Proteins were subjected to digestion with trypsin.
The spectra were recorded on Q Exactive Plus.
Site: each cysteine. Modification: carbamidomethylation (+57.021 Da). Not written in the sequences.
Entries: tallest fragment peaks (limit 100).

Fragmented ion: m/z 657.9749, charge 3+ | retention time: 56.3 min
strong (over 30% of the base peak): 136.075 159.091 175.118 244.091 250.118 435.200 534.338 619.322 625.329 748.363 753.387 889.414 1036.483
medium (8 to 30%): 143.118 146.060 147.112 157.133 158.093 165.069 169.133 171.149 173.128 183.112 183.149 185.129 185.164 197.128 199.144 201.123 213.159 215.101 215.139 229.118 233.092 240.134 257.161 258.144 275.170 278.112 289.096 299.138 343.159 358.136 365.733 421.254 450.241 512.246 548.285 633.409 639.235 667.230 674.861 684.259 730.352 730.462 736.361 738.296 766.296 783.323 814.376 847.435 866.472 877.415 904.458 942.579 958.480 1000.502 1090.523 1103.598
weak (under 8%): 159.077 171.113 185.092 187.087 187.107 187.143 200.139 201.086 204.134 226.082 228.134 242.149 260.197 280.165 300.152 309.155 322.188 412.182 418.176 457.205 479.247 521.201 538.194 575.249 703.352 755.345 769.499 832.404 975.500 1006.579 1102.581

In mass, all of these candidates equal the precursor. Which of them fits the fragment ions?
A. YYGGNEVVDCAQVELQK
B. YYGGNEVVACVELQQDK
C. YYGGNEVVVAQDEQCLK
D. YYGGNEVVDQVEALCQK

It is D, YYGGNEVVDQVEALCQK. The number of matched b and y ions is 6 for A, 4 for B, 6 for C and 11 for D.

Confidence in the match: 0.99
Peak assignments:
| m/z | ion |
|---|---|
| 136.075 | imm(Y) |
| 147.112 | y1 |
| 257.161 | y2-H2O |
| 258.144 | y2-NH3 |
| 275.170 | y2 |
| 278.112 | int. YGG |
| 299.138 | a2 |
| 300.152 | int. VEA |
| 343.159 | int. NEV |
| 358.136 | int. GGNE |
| 418.176 | y3-NH3 |
| 435.200 | y3 |
| 479.247 | y8-H2O++ |
| 538.194 | b5-NH3 |
| 548.285 | y4 |
| 619.322 | y5 |
| 667.230 | b6-NH3 |
| 684.259 | b6 |
| 730.352 | y6-H2O |
| 748.363 | y6 |
| 766.296 | b7-NH3 |
| 783.323 | b7 |
| 847.435 | y7 |
| 975.500 | y8 |
| 1090.523 | y9 |